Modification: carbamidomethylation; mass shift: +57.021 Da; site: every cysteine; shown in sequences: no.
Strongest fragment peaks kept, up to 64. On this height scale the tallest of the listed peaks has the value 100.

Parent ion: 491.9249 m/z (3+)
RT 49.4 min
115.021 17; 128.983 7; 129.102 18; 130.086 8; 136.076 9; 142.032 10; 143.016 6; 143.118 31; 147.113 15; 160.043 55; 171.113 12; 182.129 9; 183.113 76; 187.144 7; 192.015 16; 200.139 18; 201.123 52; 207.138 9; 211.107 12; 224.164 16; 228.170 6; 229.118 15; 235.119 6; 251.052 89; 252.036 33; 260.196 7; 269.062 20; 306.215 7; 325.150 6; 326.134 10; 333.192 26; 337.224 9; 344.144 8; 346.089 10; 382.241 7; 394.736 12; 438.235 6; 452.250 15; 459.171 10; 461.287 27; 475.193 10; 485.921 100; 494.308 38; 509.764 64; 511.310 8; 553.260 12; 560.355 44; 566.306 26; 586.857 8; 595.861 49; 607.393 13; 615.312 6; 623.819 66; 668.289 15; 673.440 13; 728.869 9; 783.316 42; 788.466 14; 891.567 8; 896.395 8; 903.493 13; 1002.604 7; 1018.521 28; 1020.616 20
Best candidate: QVDLDDDIVKWK, probability 0.99
Molecular formula: C66H104N16O22; Mass error: +1.2 ppm; Organism: Caenorhabditis elegans
Peaks accounted for: y(1)-H2O = 129.102, y(1)-NH3 = 130.086, y(1) = 147.113, a(2) = 200.139, int DL-CO = 201.123, b(2)-NH3 = 211.107, int VK = 228.170, int DL = 229.118, b(3)-H2O = 325.150, b(3)-NH3 = 326.134, y(2) = 333.192, y(5)^2+ = 337.224, int DLD = 344.144, int DDD = 346.089, y(6)^2+ = 394.736, b(4)-H2O = 438.235, y(7)^2+ = 452.250, int DLDD = 459.171, y(3) = 461.287, p-H2O^3+ = 485.921, y(8)^2+ = 509.764, b(5)-H2O = 553.260, y(4) = 560.355, y(9)^2+ = 566.306, y(10)-NH3^2+ = 615.312, y(10)^2+ = 623.819, b(6)-H2O = 668.289, y(5) = 673.440, b(7)-H2O = 783.316, y(6) = 788.466, b(8)-H2O = 896.395, y(7) = 903.493, y(8) = 1018.521

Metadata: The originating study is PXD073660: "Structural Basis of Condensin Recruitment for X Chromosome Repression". Sample from Caenorhabditis elegans. Sample details: treatment: BS3 cross-linking; dose: 0.5 mM BS3; extract: in-gel trypsin digest of cross-linked bands. The peptides result from digestion with trypsin. Which instrument? Orbitrap Ascend.